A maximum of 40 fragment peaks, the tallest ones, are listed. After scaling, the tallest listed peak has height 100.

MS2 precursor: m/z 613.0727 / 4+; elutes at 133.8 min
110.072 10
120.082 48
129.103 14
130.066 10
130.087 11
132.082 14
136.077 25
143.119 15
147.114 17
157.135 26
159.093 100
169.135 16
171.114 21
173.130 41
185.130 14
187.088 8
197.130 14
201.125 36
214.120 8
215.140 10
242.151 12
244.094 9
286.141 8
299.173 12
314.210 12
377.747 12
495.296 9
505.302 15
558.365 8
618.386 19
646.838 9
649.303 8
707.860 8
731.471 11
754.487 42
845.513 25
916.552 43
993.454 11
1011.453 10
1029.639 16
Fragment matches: y1 +K (147.114), y5 (558.365), y7 +PV (754.487), y7²⁺ (377.747), y1-H2O (129.103), y1-NH3 (130.087), b6-H2O (649.303), b9-H2O (993.454), a2 (215.140), internal-AAA (214.120), internal-ALG (242.151), internal-GDA (244.094), internal-LGD (286.141), internal-QGL (299.173), internal-PVQGL (495.296), immonium H (110.072), immonium W (159.093)
Possible peptides:
1. EIEGHTIC[Carbamidomethyl]ALGDAAAWPVQGLIK: 60%
2. none of these: 40%

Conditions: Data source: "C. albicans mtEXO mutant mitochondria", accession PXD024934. Sample species: Candida albicans. Proteins were digested with trypsin. The spectra come from LTQ Orbitrap Elite, and fragmentation was by HCD.